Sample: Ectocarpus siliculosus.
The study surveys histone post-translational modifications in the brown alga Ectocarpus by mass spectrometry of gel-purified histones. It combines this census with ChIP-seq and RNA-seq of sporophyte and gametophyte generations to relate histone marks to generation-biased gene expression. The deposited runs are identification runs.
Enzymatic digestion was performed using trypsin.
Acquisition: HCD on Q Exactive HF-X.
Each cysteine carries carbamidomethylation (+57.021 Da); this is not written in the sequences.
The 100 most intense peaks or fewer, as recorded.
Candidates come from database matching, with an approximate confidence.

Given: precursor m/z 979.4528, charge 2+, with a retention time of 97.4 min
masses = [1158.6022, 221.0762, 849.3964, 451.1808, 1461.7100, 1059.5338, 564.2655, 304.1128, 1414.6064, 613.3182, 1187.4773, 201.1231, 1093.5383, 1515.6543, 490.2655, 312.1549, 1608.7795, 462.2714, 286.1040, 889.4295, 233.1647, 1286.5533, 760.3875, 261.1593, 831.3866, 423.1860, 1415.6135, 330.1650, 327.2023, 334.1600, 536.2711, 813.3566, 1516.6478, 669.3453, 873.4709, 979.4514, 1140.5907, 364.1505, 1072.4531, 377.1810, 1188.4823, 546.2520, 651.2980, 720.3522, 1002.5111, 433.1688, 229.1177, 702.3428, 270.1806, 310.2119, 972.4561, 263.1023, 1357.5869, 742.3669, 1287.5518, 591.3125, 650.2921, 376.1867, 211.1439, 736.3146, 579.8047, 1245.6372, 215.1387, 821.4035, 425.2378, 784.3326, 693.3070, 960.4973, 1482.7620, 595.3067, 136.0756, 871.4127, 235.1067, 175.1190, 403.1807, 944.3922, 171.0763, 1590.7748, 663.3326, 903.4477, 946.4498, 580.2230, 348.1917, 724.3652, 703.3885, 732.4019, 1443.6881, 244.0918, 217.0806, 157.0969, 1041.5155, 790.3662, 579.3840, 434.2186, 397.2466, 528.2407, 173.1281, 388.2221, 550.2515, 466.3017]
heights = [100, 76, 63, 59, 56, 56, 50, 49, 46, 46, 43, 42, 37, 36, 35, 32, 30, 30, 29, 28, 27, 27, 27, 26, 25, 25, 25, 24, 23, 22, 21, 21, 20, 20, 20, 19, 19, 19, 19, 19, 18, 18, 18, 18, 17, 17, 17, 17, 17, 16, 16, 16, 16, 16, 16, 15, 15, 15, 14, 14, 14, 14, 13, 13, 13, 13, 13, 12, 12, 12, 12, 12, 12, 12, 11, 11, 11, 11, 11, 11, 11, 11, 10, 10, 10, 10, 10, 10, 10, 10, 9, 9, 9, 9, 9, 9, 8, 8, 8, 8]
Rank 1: DLTLTGAVDQMYSEMAGR
Confidence in the match: 99%
Next best: none in contention
Precursor error: -0.5 ppm; Intensity explained: 23%; From protein: Ribosomal protein L18 (Esi_0321_0011, D8LL36); Residues: 157-174; Organism: Ectocarpus siliculosus; Neutral mass: 1956.891 Da
Peak labels: 136.0756 [Imm-Y], 175.1190 [y1], 201.1231 [a2], 229.1177 [b2], 312.1549 [b3-H2O], 330.1650 [b3], 425.2378 [b4-H2O], 434.2186 [y4], 650.2921 [y6], 813.3566 [y7], 944.3922 [y8], 979.4514 [parent 2+], 1072.4531 [y9], 1187.4773 [y10], 1188.4823 [y10 iso1], 1286.5533 [y11], 1287.5518 [y11 iso1], 1357.5869 [y12], 1414.6064 [y13], 1415.6135 [y13 iso1], 1515.6543 [y14], 1516.6478 [y14 iso1]